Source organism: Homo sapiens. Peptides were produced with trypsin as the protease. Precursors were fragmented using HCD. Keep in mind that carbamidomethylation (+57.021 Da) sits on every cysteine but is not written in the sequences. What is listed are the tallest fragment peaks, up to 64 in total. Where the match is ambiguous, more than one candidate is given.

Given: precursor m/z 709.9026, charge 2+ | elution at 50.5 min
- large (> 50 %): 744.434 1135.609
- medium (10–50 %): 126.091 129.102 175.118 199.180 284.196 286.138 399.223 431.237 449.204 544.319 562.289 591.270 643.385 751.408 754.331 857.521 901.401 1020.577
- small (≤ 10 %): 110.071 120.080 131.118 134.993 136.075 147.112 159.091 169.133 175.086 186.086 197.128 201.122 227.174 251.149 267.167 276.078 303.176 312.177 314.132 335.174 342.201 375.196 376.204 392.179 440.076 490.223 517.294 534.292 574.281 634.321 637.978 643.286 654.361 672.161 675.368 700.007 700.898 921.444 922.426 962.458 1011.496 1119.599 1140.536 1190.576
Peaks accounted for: 175.118 y1 +R | 303.176 y2 +Q | 431.237 y3 +Q | 544.319 y4 +L | 643.385 y5 +V | 744.434 y6 +T | 857.521 y7 +L | 1020.577 y8 +Y | 1135.609 y9 +D | 284.196 b2 +(ac)-LK | 399.223 b3 +D | 562.289 b4 +Y | 675.368 b5 +L | 267.167 b2-NH3 | 534.292 a4 | 700.898 parent-H2O 2+ | 201.122 int. TV | 392.179 int. DYL | 136.075 immonium Y
Sequence: (ac)-LKDYLTVLQQR (confidence 95%)
Calculated monoisotopic mass: 1417.7929 Da
From protein: Ubiquitin carboxyl-terminal hydrolase 25 (USP25, Q9UHP3)
Species: Homo sapiens
Precursor neutral mass: 1417.791 Da